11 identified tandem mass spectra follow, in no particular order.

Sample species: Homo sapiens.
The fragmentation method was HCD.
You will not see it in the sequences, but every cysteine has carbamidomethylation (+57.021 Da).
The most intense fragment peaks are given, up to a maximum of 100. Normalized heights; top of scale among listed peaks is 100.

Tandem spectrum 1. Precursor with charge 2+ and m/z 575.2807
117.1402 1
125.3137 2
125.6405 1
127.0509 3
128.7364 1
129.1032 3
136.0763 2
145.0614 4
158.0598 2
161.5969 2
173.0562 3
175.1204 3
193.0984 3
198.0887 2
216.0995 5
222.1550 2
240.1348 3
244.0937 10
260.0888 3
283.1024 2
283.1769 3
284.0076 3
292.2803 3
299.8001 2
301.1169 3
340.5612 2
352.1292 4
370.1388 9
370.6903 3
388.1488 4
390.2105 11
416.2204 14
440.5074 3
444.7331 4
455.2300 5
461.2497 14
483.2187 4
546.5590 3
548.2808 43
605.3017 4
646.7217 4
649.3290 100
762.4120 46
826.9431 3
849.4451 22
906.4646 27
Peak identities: 175.1204: y1 +R; 390.2105: y3 +SQ; 461.2497: y4 +A; 548.2808: y5 +S; 649.3290: y6 +T; 762.4120: y7 +L; 849.4451: y8 +S; 906.4646: y9 +G; 173.0562: b2 +GD; 244.0937: b3 +A; 301.1169: b4 +G; 388.1488: b5 +S; 416.2204: y8-H2O 2+; 444.7331: y9-H2O 2+; 283.1024: b4-H2O; 370.1388: b5-H2O; 483.2187: b6-H2O; 145.0614: a2; 216.0995: a3
Peptide matches:
  GDAGSLTSASQR | 99%
Mods: none
Protein match: Chromosome transmission fidelity protein 18 homolog (CHTF18, Q8WVB6)
Observed mass: 1148.547 Da
Stretches of unproven order: G1-D2, S10-Q11

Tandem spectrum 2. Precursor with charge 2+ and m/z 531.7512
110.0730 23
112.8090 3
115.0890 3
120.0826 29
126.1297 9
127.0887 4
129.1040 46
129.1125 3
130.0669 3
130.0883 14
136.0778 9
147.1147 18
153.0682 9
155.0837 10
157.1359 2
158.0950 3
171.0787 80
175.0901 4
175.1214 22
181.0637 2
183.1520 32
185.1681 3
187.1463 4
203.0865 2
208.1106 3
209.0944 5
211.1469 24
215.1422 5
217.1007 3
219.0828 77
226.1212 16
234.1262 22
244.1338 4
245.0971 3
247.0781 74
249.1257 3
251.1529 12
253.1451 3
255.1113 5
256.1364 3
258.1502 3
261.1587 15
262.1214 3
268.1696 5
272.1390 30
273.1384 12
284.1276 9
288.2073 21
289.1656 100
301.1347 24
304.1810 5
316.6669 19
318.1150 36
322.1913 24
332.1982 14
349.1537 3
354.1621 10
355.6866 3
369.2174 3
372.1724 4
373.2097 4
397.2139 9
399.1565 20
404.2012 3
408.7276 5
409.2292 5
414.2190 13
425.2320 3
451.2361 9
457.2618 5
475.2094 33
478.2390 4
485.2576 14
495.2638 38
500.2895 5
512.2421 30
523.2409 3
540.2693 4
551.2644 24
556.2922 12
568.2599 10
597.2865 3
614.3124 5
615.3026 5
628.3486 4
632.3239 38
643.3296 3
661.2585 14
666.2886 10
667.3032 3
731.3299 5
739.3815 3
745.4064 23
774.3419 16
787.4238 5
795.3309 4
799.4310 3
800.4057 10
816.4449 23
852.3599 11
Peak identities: 147.1147: y1 +K; 261.1587: y2 +N; 332.1982: y3 +A; 495.2638: y4 +Y; 632.3239: y5 +H; 316.6669: y5 2+; 745.4064: y6 +L; 373.2097: y6 2+; 816.4449: y7 +A; 408.7276: y7 2+; 247.0781: b2 +DM; 318.1150: b3 +A; 568.2599: b5 +LH; 731.3299: b6 +Y; 129.1040: y1-H2O; 130.0883: y1-NH3; 244.1338: y2-NH3; 478.2390: y4-NH3; 615.3026: y5-NH3; 799.4310: y7-NH3; 219.0828: a2; 540.2693: a5; 523.2409: parent-NH3 2+; 322.1913: internal ALH; 349.1537: internal YAN; 372.1724: internal HYA; 414.2190: internal LHY; 485.2576: internal ALHY; 110.0730: imm H; 136.0778: imm Y; 409.2292: y7 2+ isotope
Peptide matches:
  DMALHYANK | 90%
Mods: none
Protein match: T-complex protein 1 subunit theta (CCT8, P50990)
Observed mass: 1061.488 Da
Stretches of unproven order: D1-M2

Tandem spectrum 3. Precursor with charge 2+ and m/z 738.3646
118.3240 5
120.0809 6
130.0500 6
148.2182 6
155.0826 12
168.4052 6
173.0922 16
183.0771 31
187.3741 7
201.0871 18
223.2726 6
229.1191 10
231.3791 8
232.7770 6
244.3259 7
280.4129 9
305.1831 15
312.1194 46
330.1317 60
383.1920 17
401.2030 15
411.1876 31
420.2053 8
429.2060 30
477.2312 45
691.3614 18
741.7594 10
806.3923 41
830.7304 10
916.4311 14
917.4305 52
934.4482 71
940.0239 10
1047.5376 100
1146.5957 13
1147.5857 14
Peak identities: 305.1831: y3 +TGK; 420.2053: y4 +D; 477.2312: y5 +G; 691.3614: y7 +TI; 806.3923: y8 +D; 934.4482: y9 +Q; 1047.5376: y10 +I; 1146.5957: y11 +V; 201.0871: b2 +EA; 330.1317: b3 +E; 429.2060: b4 +V; 916.4311: y9-H2O; 917.4305: y9-NH3; 183.0771: b2-H2O; 312.1194: b3-H2O; 411.1876: b4-H2O; 173.0922: a2; 401.2030: a4; 229.1191: internal EV
Peptide matches:
  EAEVIQDTIGDTGK | 99%
Mods: none
Protein match: Storkhead-box protein 1 (STOX1, Q6ZVD7)
Observed mass: 1474.715 Da
Stretches of unproven order: E1-A2, T8-I9, T12-K14

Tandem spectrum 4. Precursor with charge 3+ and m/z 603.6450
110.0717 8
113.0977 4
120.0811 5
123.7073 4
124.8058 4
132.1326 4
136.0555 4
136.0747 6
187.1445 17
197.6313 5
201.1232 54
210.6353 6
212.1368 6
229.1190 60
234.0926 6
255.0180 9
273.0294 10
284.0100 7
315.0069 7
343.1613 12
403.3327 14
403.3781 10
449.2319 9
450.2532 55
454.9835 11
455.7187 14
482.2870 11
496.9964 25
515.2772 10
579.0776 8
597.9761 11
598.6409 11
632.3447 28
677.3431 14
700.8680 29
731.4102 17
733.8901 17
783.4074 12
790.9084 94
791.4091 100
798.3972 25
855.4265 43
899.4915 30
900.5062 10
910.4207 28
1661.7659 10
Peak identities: 632.3447: y5; 731.4102: y6 +V; 899.4915: y8 +PA; 450.2532: y8 2+; 677.3431: y12 2+; 733.8901: y13 2+ +I; 790.9084: y14 2+ +N; 855.4265: y15 2+ +E; 229.1190: b2 +VE; 343.1613: b3 +N; 910.4207: b8; 455.7187: b8 2+; 201.1232: a2; 597.9761: parent-NH3 3+; 110.0717: imm H; 136.0747: imm Y; 791.4091: y14 2+ isotope
Peptide matches:
  VENISHTEPAVSLHLY | 90%
Mods: none
Protein match: Cysteine dioxygenase type 1 (CDO1, Q16878)
Observed mass: 1807.913 Da
Stretches of unproven order: S5-E8, P9-A10, S12-Y16

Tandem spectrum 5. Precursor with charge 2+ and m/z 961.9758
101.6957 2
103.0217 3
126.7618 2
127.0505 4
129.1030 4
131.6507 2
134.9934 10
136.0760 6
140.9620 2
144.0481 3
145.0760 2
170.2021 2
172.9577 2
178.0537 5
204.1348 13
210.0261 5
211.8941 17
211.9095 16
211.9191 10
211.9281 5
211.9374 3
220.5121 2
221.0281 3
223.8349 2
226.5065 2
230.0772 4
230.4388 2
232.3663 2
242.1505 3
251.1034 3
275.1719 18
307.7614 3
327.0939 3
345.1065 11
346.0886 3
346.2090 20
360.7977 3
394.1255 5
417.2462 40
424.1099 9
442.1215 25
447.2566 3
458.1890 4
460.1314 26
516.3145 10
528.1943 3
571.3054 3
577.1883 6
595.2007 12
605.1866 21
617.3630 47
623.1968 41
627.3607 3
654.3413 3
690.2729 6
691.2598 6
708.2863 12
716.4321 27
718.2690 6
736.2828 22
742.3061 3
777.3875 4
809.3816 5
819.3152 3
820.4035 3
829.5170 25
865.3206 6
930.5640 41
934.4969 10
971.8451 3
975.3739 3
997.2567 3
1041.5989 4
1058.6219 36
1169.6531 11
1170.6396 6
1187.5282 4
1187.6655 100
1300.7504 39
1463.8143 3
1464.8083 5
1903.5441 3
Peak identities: 204.1348: y2 +GK; 275.1719: y3 +A; 346.2090: y4 +A; 417.2462: y5 +A; 516.3145: y6 +V; 617.3630: y7 +T; 716.4321: y8 +V; 829.5170: y9 +L; 930.5640: y10 +T; 1058.6219: y11 +Q; 1187.6655: y12 +E; 1300.7504: y13 +I; 1463.8143: y14 +Y; 230.0772: b3 +GGD; 345.1065: b4 +D; 460.1314: b5 +D; 623.1968: b6 +Y; 736.2828: b7 +I; 865.3206: b8 +E; 129.1030: y1-H2O; 1041.5989: y11-NH3; 1169.6531: y12-H2O; 1170.6396: y12-NH3; 327.0939: b4-H2O; 442.1215: b5-H2O; 605.1866: b6-H2O; 718.2690: b7-H2O; 975.3739: b9-H2O; 595.2007: a6; 708.2863: a7; 242.1505: internal VAA; 346.0886: internal DDD; 394.1255: internal DDY; 136.0760: imm Y; 1464.8083: y14 isotope
Peptide matches:
  GGDDDYIEQTLVTVAAAGK | 99%
Mods: none
Protein match: Transcriptional repressor protein YY1 (YY1, P25490)
Observed mass: 1921.937 Da
Stretches of unproven order: G1-D3, G18-K19

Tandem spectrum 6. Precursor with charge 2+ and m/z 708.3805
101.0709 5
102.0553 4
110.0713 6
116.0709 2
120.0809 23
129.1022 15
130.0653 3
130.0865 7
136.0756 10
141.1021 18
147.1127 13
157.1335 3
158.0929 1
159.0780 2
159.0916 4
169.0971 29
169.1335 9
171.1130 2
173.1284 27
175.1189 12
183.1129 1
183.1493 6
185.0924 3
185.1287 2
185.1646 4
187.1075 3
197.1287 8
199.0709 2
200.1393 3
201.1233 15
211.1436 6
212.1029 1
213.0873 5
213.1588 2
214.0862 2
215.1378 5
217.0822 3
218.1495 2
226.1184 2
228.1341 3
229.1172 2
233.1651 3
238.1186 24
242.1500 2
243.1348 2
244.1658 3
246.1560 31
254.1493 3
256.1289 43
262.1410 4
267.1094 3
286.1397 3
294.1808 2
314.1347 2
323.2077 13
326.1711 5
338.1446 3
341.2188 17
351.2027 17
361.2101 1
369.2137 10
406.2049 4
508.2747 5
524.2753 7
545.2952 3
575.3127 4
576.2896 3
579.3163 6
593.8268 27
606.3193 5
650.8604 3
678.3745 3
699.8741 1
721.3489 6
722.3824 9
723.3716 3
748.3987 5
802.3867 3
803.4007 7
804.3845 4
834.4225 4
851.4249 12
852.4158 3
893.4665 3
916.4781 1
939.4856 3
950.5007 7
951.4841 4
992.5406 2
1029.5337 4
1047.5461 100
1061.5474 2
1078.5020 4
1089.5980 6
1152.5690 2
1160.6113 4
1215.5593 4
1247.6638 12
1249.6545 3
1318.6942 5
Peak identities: 175.1189: y1 +R; 246.1560: y2 +A; 575.3127: y5 +TID; 722.3824: y6 +F; 851.4249: y7 +E; 950.5007: y8 +V; 1047.5461: y9 +P; 524.2753: y9 2+; 1247.6638: y11 +SL; 1318.6942: y12 +A; 169.0971: b2 +PA; 256.1289: b3 +S; 369.2137: b4 +L; 158.0929: y1-NH3; 1029.5337: y9-H2O; 238.1186: b3-H2O; 351.2027: b4-H2O; 141.1021: a2; 228.1341: a3; 341.2188: a4; 159.0780: internal AS; 169.1335: internal PV-CO; 173.1284: internal SL-CO; 183.1129: internal SL-H2O; 183.1493: internal LP-CO; 197.1287: internal PV; 201.1233: internal SL; 211.1436: internal LP; 215.1378: internal TI; 229.1172: internal VE; 326.1711: internal PVE; 102.0553: imm E; 120.0809: imm F
Peptide matches:
  PASLPVEFTIDAR | 99%
Mods: none
Protein match: Filamin-C (FLNC, Q14315)
Observed mass: 1414.746 Da
Stretches of unproven order: T9-D11

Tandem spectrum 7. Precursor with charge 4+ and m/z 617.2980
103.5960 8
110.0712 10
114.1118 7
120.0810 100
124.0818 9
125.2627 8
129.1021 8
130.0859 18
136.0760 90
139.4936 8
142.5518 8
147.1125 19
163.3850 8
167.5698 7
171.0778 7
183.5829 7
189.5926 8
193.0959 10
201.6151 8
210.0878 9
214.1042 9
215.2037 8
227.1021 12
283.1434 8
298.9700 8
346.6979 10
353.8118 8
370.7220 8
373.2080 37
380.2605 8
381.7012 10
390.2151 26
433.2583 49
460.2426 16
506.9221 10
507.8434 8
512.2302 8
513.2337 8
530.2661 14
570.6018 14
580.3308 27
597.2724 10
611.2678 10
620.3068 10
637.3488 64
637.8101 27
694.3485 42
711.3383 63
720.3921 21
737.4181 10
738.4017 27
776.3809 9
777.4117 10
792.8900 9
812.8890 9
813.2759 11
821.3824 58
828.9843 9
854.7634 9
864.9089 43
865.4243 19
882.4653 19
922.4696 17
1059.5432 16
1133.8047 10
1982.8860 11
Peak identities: 147.1125: y1 +K; 373.2080: y3 +PE; 460.2426: y4 +S; 694.3485: y6 +FS; 922.4696: y8 +DL; 530.2661: y9 2+ +H; 637.8101: y11 2+ +SQ; 711.3383: y12 2+ +F; 792.8900: y13 2+ +Y; 821.3824: y14 2+ +G; 864.9089: y15 2+ +S; 433.2583: b3 +RLY; 580.3308: b4 +F; 637.3488: b5 +G; 738.4017: b6 +T; 882.4653: b8 +SG; 129.1021: y1-H2O; 130.0859: y1-NH3; 812.8890: y14-NH3 2+; 620.3068: b5-NH3; 720.3921: b6-H2O; 865.4243: b8-NH3; 227.1021: internal PE; 110.0712: imm H; 120.0810: imm F; 136.0760: imm Y
Peptide matches:
  RLYFGTSGYFSQHDLFSSPEK | 99%
Mods: none
Protein match: Thyroglobulin (TG, P01266)
Observed mass: 2465.163 Da
Stretches of unproven order: R1-Y3, S11-Q12, D14-L15, F16-S17, P19-E20

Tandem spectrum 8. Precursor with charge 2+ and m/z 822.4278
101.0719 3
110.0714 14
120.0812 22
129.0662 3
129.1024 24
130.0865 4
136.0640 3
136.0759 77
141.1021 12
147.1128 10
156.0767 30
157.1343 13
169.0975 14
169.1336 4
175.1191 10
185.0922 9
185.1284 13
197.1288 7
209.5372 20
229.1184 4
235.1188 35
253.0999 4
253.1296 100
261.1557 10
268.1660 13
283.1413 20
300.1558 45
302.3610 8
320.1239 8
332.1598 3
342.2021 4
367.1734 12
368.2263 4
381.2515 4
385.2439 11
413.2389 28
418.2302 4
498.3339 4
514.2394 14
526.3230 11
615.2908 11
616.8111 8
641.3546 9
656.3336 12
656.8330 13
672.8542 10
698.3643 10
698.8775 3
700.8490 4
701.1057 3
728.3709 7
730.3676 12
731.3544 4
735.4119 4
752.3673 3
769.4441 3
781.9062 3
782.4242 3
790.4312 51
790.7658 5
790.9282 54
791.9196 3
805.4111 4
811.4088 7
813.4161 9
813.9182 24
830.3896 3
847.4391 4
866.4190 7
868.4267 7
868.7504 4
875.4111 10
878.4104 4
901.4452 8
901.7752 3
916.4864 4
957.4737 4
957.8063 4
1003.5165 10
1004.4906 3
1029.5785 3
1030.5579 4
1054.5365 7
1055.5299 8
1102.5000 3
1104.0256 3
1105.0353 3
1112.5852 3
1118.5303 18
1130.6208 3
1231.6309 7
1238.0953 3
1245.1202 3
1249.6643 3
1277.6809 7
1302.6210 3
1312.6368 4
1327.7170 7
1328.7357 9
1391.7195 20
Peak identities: 156.0767: y1 +H; 253.1296: y2 +P; 367.1734: y3 +N; 514.2394: y4 +F; 615.2908: y5 +T; 728.3709: y6 +L; 875.4111: y7 +M[+15.9949]; 1003.5165: y8 +K; 1118.5303: y9 +D; 1231.6309: y10 +L; 672.8542: y11 2+ +L; 730.3676: y12 2+ +D; 185.1284: b2 +AL; 300.1558: b3 +D; 413.2389: b4 +L; 526.3230: b5 +L; 641.3546: b6 +D; 769.4441: b7 +K; 916.4864: b8 +M[+15.9949]; 1029.5785: b9 +L; 1130.6208: b10 +T; 1277.6809: b11 +F; 1391.7195: b12 +N; 235.1188: y2-H2O; 811.4088: y7-CH4SO; 1054.5365: y9-CH4SO; 698.3643: y12-CH4SO 2+; 157.1343: a2; 385.2439: a4; 790.4312: parent-CH4SO 2+; 813.4161: parent-H2O 2+; 813.9182: parent-NH3 2+; 229.1184: internal LD; 342.2021: internal LDL; 110.0714: imm H; 120.0812: imm F; 790.9282: parent-CH4SO 2+ isotope
Peptide matches:
  ALDLLDKM[+15.9949]LTFNPH | 99%
Mods: oxidation on M8
Protein match: Mitogen-activated protein kinase 1 (MAPK1, P28482)
Observed mass: 1642.841 Da
Stretches of unproven order: A1-L2

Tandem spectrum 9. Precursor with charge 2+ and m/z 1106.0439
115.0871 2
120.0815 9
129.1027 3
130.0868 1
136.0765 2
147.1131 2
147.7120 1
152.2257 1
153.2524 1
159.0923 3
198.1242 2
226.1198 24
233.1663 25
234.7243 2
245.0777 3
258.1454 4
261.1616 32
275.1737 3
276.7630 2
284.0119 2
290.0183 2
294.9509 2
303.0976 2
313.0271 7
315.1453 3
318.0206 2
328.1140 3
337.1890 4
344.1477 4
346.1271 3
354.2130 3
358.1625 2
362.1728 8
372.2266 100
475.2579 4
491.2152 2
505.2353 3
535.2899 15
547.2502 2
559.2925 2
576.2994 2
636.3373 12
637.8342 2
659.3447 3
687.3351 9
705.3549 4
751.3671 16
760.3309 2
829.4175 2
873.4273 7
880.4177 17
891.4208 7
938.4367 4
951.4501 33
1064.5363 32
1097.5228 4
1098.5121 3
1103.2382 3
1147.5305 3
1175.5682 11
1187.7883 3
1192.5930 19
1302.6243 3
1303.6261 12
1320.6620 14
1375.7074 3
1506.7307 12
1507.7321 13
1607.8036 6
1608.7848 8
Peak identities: 147.1131: y1 +K; 275.1737: y2 +Q; 372.2266: y3 +P; 535.2899: y4 +Y; 636.3373: y5 +T; 751.3671: y6 +D; 880.4177: y7 +E; 951.4501: y8 +A; 1064.5363: y9 +L; 1192.5930: y10 +Q; 1320.6620: y11 +Q; 1506.7307: y12 +W; 1607.8036: y13 +T; 261.1616: b2 +LF; 475.2579: b4 +VD; 705.3549: b6 +ET; 891.4208: b7 +W; 129.1027: y1-H2O; 130.0868: y1-NH3; 258.1454: y2-NH3; 354.2130: y3-H2O; 1175.5682: y10-NH3; 1302.6243: y11-H2O; 1303.6261: y11-NH3; 687.3351: b6-H2O; 873.4273: b7-H2O; 233.1663: a2; 1097.5228: parent-NH3 2+; 198.1242: internal PQ-CO; 226.1198: internal PQ; 245.0777: internal DE; 315.1453: internal WQ; 328.1140: internal DET-H2O; 344.1477: internal VDE; 346.1271: internal DET; 362.1728: internal FVD; 491.2152: internal FVDE; 120.0815: imm F; 136.0765: imm Y; 159.0923: imm W; 1507.7321: y12 isotope
Peptide matches:
  LFVDETWQQLAEDTYPQK | 99%
Mods: none
Protein match: Ras and Rab interactor 2 (RIN2, Q8WYP3)
Observed mass: 2210.073 Da
Stretches of unproven order: L1-F2, V3-D4

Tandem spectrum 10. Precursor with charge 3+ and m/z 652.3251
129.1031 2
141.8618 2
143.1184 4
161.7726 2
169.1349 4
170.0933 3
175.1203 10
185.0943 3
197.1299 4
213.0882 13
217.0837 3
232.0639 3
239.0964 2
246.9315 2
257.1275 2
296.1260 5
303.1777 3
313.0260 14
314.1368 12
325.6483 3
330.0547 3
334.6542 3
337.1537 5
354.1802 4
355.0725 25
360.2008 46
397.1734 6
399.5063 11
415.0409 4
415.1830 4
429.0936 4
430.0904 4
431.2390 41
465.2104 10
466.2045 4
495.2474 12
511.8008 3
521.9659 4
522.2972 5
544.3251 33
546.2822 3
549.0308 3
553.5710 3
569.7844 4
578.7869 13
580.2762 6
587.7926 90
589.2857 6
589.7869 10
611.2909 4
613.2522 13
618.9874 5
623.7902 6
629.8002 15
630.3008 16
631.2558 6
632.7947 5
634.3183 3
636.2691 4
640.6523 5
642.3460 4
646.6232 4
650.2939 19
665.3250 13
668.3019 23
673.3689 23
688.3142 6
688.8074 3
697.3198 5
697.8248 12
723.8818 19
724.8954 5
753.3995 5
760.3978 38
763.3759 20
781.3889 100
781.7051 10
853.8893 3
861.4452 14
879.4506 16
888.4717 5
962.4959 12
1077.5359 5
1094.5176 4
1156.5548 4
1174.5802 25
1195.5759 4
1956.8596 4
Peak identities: 175.1203: y1 +R; 303.1777: y2 +Q; 360.2008: y3 +G; 431.2390: y4 +A; 544.3251: y5 +L; 673.3689: y6 +E; 760.3978: y7 +S; 861.4452: y8 +T; 962.4959: y9 +T; 1077.5359: y10 +D; 1174.5802: y11 +P; 587.7926: y11 2+; 611.2909: b6; 668.3019: b7 +G; 781.3889: b8 +I; 1094.5176: b11 +PDT; 1195.5759: b12 +T; 1156.5548: y11-H2O; 578.7869: y11-H2O 2+; 337.1537: b4-H2O; 465.2104: b5-H2O; 650.2939: b7-H2O; 763.3759: b8-H2O; 185.0943: internal PD-CO; 213.0882: internal PD; 217.0837: internal DT; 257.1275: internal QQ; 296.1260: internal PDT-H2O; 314.1368: internal PDT; 354.1802: internal PGAQ; 415.1830: internal PDTT
Peptide matches:
  EPGAQQGIPDTTSELAGQR | 99%
Mods: none
Protein match: Break repair meiotic recombinase recruitment factor 1 (BRME1, Q0VDD7)
Observed mass: 1953.953 Da
Stretches of unproven order: E1-Q6

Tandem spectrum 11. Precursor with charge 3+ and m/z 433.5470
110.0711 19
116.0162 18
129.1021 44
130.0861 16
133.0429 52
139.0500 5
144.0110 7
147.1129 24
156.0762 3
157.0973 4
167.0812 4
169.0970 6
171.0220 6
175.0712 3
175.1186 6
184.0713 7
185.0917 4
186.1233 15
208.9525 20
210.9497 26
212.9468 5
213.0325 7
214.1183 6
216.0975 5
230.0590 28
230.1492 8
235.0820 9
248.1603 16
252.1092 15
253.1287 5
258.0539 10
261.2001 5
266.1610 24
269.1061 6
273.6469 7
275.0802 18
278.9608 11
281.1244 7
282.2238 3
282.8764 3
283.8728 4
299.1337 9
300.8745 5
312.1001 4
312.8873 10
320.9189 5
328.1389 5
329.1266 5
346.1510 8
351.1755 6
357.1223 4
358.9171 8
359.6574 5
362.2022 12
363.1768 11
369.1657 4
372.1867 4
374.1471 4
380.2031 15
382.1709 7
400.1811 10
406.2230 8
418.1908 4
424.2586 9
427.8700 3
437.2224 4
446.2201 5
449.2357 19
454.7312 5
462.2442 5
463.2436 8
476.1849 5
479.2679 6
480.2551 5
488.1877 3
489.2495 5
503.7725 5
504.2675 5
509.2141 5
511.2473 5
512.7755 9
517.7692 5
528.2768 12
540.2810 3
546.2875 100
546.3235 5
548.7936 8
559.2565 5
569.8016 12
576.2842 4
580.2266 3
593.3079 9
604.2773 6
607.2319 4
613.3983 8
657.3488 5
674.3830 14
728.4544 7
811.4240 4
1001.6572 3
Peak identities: 147.1129: y1 +K; 248.1603: y2 +T; 362.2022: y3 +N; 449.2357: y4 +S; 546.2875: y5 +P; 273.6469: y5 2+; 674.3830: y6 +K; 406.2230: y7 2+ +H; 463.2436: y8 2+ +N; 512.7755: y9 2+ +V; 569.8016: y10 2+ +N; 380.2031: y10 3+; 275.0802: b2 +CN; 374.1471: b3 +V; 488.1877: b4 +N; 129.1021: y1-H2O; 130.0861: y1-NH3; 230.1492: y2-H2O; 528.2768: y5-H2O; 657.3488: y6-NH3; 454.7312: y8-NH3 2+; 503.7725: y9-H2O 2+; 504.2675: y9-NH3 2+; 258.0539: b2-NH3; 357.1223: b3-NH3; 607.2319: b5-H2O; 133.0429: a1; 346.1510: a3; 427.8700: parent-NH3 3+; 157.0973: internal PS-CO; 167.0812: internal PS-H2O; 185.0917: internal PS; 186.1233: internal NV-CO; 214.1183: internal NV; 216.0975: internal NT; 252.1092: internal NH; 266.1610: internal HK; 281.1244: internal PSN-H2O; 299.1337: internal PSN; 351.1755: internal VNH; 400.1811: internal PSNT; 479.2679: internal VNHK; 110.0711: imm H
Peptide matches:
  CNVNHKPSNTK | 99%
Mods: only the fixed ones
Observed mass: 1297.619 Da
Stretches of unproven order: none